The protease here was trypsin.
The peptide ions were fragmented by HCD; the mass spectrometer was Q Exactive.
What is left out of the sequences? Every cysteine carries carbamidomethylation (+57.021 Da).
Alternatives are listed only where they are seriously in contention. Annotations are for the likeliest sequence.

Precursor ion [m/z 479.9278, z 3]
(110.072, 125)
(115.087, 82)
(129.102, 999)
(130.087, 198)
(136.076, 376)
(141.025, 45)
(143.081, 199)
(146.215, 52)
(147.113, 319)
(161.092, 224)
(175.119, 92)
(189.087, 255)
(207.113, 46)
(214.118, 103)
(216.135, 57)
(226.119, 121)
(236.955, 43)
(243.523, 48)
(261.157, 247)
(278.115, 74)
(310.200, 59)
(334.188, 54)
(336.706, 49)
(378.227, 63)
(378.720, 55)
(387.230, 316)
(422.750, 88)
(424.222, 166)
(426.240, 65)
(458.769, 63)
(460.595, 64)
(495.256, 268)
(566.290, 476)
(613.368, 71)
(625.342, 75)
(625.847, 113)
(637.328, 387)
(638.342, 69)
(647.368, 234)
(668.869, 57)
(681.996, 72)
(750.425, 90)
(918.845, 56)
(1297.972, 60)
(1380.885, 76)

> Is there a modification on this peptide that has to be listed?
None to report.

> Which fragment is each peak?
- y1, 147.113
- y2, 261.157
- y3, 424.222
- y4, 495.256
- y5, 566.290
- y6, 637.328
- y7, 750.425
- y11++, 625.342
- y12++, 668.869
- b2, 189.087
- y1-H2O, 129.102
- y1-NH3, 130.087
- a2, 161.092
- internal-AA-CO, 115.087
- internal-AA, 143.081
- internal-AAA, 214.118
- internal-SK, 216.135
- internal-YN, 278.115
- imm Y, 136.076
- y11++ iso1, 625.847

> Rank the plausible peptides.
{"TSKKDQLAAAYNK": 0.99}